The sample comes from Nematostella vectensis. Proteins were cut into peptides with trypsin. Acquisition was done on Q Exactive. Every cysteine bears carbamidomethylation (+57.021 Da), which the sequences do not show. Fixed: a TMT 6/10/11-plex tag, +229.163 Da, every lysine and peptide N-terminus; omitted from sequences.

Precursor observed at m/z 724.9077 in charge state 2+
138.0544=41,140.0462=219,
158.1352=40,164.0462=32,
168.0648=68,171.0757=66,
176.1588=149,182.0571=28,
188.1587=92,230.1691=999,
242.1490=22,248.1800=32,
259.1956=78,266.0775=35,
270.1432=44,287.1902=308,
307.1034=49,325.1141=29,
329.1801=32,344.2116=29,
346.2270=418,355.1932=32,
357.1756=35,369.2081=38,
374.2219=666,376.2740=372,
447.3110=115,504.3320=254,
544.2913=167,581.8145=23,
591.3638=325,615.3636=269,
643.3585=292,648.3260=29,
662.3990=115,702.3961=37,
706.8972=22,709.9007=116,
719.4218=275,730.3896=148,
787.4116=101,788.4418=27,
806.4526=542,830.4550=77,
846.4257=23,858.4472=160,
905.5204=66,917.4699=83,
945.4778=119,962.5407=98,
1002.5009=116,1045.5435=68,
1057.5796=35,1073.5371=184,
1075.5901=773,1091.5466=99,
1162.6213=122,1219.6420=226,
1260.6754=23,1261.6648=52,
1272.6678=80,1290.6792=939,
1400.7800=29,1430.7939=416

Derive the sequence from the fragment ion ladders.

The neutral mass calculated from the precursor m/z 724.9077 and charge 2+ is 1447.801 Da.

y series, reading in from the C-terminus, initial value water plus a proton (19.018):
y1 376.2740: +357.2562 = K(+229.16)
y2 447.3110: +71.0370 = A
y3 504.3320: +57.0210 = G
y4 591.3638: +87.0318 = S
y5 662.3990: +71.0352 = A
y6 719.4218: +57.0228 = G
y7 806.4526: +87.0308 = S
y8 905.5204: +99.0678 = V
y9 962.5407: +57.0203 = G
y10 1075.5901: +113.0494 = P(+15.99)
y11 1162.6213: +87.0312 = S
The whole peptide (MH+) lies 286.19 above the last y ion, matching G with the terminal +229.16

For the b series, read from the N-terminus and start from a proton (1.007):
b1 287.1902: +286.1829 = G with the terminal +229.16
b2 374.2219: +87.0317 = S
b 544.2913: +170.0694 = an unread stretch
b 643.3585: +99.0672 = V
b 730.3896: +87.0311 = S
b 787.4116: +57.0220 = G
b 858.4472: +71.0356 = A
b 945.4778: +87.0306 = S
b 1002.5009: +57.0231 = G
b 1073.5371: +71.0362 = A
MH+ minus water minus the last b ion: 357.26 = K(+229.16)

Answer: the peptide is GSP[Oxidation]GVSGASGAK, with calculated mass 1447.804 Da.

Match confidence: 0.90
Peaks accounted for:
  171.08 internal-P[Oxidation]G
  230.17 cleaved tag
  259.20 a1
  270.14 internal-P[Oxidation]GV
  287.19 b1
  346.23 a2
  357.18 internal-SP[Oxidation]GV
  374.22 b2
  376.27 y1
  447.31 y2
  504.33 y3
  544.29 b4
  581.81 y11++
  591.36 y4
  615.36 a5
  643.36 b5
  662.40 y5
  702.40 y6-NH3
  719.42 y6
  730.39 b6
  787.41 b7
  788.44 y7-H2O
  806.45 y7
  830.46 a8
  858.45 b8
  905.52 y8
  945.48 b9
  962.54 y9
  1002.50 b10
  1045.54 a11
  1057.58 y10-H2O
  1073.54 b11
  1075.59 y10
  1162.62 y11